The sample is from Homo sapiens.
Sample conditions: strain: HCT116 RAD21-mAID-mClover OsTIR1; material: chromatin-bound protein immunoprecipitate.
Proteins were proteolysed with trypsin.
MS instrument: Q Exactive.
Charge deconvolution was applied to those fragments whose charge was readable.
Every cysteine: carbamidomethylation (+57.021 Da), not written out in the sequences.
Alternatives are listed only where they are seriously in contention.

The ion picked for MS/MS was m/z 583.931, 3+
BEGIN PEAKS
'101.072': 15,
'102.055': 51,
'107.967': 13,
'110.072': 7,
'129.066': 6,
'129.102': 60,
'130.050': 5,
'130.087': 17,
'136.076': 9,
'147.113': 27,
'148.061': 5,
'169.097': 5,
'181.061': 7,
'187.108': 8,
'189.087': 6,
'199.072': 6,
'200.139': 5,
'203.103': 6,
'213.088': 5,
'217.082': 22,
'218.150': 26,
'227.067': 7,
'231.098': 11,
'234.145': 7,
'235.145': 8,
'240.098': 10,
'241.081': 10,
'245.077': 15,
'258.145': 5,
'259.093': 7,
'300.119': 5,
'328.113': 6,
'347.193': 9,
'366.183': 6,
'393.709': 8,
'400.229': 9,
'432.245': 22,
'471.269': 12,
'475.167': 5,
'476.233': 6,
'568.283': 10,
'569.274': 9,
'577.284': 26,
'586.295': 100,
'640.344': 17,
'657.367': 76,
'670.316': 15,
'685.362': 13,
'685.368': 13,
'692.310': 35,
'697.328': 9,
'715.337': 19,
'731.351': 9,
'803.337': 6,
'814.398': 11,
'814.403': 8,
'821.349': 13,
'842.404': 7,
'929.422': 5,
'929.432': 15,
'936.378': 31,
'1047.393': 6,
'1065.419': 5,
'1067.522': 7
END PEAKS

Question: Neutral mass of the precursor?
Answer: Take the m/z, subtract 1.00728, multiply what remains by 3, and you get 1748.771 Da.

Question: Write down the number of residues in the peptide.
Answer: 15 residues.

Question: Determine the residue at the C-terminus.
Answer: Lysine, symbol K.

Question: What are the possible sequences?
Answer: RKDADVEDEDTEEAK, probability 99%

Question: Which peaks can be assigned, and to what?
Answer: 102.055 immonium E; 129.102 y1-H2O; 130.087 y1-NH3; 147.113 y1; 189.087 internal DT-CO; 199.072 internal DT-H2O; 200.139 y2-H2O; 203.103 internal TE-CO; 213.088 internal TE-H2O; 217.082 internal DT; 218.150 y2; 227.067 internal ED-H2O; 231.098 internal TE; 241.081 internal EE-H2O; 245.077 internal ED; 259.093 internal EE; 347.193 y3; 400.229 b3; 471.269 b4; 475.167 internal EDTE; 476.233 y4; 568.283 b5-H2O; 569.274 b5-NH3; 577.284 y5; 586.295 b5; 657.367 a6; 685.362 b6; 692.310 y6; 803.337 y7-H2O; 814.403 b7; 821.349 y7; 929.432 b8; 936.378 y8; 1065.419 y9

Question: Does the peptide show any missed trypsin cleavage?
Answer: 2; cleavage was missed after R1 and K2.

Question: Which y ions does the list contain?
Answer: y1, y2, y3, y4, y5, y6, y7, y8 and y9.

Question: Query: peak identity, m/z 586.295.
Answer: m/z 586.295 = b5; the first 5 residues (RKDAD), charge 1+.

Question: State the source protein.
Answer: RNA helicase aquarius (AQR, O60306), residues 761 to 775.